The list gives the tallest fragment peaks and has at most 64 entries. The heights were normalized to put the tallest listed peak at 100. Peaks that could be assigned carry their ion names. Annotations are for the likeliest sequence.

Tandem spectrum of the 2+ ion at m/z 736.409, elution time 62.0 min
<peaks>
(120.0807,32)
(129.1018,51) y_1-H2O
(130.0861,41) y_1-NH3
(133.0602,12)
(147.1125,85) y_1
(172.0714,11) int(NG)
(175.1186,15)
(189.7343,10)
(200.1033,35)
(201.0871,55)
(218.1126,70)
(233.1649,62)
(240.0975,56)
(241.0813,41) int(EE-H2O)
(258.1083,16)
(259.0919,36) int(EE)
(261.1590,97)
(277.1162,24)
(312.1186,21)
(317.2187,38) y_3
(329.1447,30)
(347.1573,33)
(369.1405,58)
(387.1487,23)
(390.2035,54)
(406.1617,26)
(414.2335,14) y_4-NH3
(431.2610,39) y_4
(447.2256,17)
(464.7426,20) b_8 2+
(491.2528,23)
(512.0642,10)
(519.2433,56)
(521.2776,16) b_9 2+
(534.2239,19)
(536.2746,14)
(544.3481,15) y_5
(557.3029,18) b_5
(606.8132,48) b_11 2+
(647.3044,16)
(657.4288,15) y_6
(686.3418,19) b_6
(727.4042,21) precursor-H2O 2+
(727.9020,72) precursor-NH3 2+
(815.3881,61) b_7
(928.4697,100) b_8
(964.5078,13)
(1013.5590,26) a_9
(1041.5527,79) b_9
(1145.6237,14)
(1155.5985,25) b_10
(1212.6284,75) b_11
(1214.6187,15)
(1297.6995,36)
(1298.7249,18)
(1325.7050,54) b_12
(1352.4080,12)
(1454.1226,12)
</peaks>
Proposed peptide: VARTEEELINGIK, 99%
Elemental formula: C63H110N18O22 | Intensity explained: 50% | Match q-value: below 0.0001 | Protein match: Biotin carboxylase (BATR1942_10485, A0ABN3ZAQ7) | Protein positions: 170-182 | Taxon: Bacillus atrophaeus | Residues whose order the peaks leave open: V1-E5

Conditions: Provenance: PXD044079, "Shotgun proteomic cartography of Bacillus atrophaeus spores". The sample is from Bacillus atrophaeus ATCC 9372. Conditions of this sample: strain: ATCC 9372; material: spores; extract: SDS-PAGE single band, trypsin digest. The proteins were cleaved with trypsin. Mass spectrometer used: Q Exactive HF.